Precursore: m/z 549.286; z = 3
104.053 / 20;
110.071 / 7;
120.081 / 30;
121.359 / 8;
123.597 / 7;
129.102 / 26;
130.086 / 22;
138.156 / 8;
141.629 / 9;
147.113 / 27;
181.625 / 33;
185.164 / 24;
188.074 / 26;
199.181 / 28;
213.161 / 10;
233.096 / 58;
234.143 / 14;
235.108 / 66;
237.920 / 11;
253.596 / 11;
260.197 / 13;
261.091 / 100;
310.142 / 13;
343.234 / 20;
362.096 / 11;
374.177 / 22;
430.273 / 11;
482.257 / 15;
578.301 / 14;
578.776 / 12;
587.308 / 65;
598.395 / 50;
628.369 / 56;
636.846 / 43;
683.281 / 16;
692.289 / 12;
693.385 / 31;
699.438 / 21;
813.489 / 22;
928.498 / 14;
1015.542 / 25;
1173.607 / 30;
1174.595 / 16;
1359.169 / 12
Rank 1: MELVGTSDGKPTSPVK
Assignment confidence: 0.99
Modifications: none
Elemental formula: C70H120N18O25S
Calculated monoisotopic mass: 1644.8393 Da
Bond coverage: 10 of 15
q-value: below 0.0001
Observed mass: 1644.836 Da
Stretches of unproven order: M1-E2, G5-T6, G9-K10, P11-T12, P14-V15
Matched peaks:
104.05 → imm. M
129.10 → y(1)-H2O
130.09 → y(1)-NH3
147.11 → y(1)
185.16 → internal-LV-CO
213.16 → internal-LV
233.10 → a(2)
261.09 → b(2)
343.23 → y(3)
374.18 → b(3)
430.27 → y(4)
578.30 → y(12)-H2O 2+
587.31 → y(12) 2+
628.37 → y(6)
636.85 → y(13) 2+
693.39 → y(14) 2+
813.49 → y(8)
928.50 → y(9)
1015.54 → y(10)
1173.61 → y(12)

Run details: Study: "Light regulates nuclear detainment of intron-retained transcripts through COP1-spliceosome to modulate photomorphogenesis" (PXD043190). This one is from Arabidopsis thaliana. The sample: genotype: DCS1 overexpression (YFP tag); treatment: immunoprecipitation bait DCS1 (YFP tag). Protease for the digest: trypsin. For these measurements the instrument was Orbitrap Fusion and fragmentation was done by HCD.